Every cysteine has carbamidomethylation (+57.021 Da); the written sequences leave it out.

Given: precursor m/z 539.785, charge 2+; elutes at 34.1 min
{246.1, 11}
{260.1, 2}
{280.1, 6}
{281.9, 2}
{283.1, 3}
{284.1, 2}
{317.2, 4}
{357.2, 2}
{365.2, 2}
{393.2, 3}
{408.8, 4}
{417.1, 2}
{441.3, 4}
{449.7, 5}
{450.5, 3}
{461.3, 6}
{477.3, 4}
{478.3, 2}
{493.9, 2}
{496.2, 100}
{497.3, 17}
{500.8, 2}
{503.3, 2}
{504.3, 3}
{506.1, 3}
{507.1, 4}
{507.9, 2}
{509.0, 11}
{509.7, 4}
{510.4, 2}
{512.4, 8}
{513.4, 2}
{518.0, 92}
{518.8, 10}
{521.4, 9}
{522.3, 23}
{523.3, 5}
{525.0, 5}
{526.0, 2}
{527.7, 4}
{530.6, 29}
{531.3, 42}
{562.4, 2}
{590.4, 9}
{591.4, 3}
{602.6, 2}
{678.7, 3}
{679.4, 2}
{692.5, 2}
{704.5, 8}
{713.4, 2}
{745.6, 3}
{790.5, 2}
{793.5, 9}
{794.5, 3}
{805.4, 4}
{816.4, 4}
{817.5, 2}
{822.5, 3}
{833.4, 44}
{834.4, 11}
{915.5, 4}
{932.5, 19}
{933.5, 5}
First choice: [Carbamyl]-GRGYINEVK
Conf.: leaning, 65%
Close rivals: none in contention
What each peak is:
  246.1 y2
  822.5 y7
  477.3 b4
  590.4 b5
  704.5 b6
  833.4 b7
  932.5 b8
  357.2 y3-H2O
  816.4 b7-NH3
  915.5 b8-NH3
  562.4 a5
  591.4 b5 13C
  817.5 b7-NH3 13C
  834.4 b7 13C
  933.5 b8 13C

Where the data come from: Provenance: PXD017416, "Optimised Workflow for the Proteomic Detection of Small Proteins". Organism of origin: Bacillus subtilis subsp. subtilis str. 168. The sample: strain: 168 trp+; material: cells; extract: Lys-C digest; method: LTQ Orbitrap Elite, CID. Fragment ions were generated by CID. Fragment masses are of low resolution, good to about 0.5 m/z.